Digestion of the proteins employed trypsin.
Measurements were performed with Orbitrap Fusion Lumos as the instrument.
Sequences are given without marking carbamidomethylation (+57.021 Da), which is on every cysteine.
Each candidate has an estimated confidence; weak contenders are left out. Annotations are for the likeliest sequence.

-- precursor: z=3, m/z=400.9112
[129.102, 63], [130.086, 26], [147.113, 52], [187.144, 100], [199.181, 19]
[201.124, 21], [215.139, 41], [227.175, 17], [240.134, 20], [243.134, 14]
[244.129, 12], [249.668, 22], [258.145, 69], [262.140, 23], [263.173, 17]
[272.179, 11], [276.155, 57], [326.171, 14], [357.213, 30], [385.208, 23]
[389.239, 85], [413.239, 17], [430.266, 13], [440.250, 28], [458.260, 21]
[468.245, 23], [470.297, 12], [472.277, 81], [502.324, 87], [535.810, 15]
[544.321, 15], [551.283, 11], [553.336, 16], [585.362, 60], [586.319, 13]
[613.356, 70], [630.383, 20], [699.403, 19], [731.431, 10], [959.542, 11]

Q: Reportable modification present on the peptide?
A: Negative.

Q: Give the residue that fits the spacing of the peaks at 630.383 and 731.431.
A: The peaks are 101.048 apart, matching threonine (T) with residue mass 101.048.

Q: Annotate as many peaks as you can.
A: 147.113 (y1+), 276.155 (y2+), 389.239 (y3+), 502.324 (y4+), 630.383 (y5+), 731.431 (y6+), 959.542 (y8+), 544.321 (y9++), 357.213 (b3+), 470.297 (b4+), 699.403 (b6+), 129.102 (y1-H2O+), 130.086 (y1-NH3+), 258.145 (y2-H2O+), 613.356 (y5-NH3+), 535.810 (y9-NH3++), 553.336 (b5-H2O+), 187.144 (int LT-CO), 199.181 (int LL-CO), 215.139 (int LT), 227.175 (int LL), 243.134 (int LE), 244.129 (int KD), 458.260 (int KDLT)

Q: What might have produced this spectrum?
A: IKDLTQLLEK
How sure: 0.99

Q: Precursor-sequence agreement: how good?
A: The expected m/z is 400.9115, making the error -0.6 ppm.

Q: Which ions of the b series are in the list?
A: b3, b4 and b6.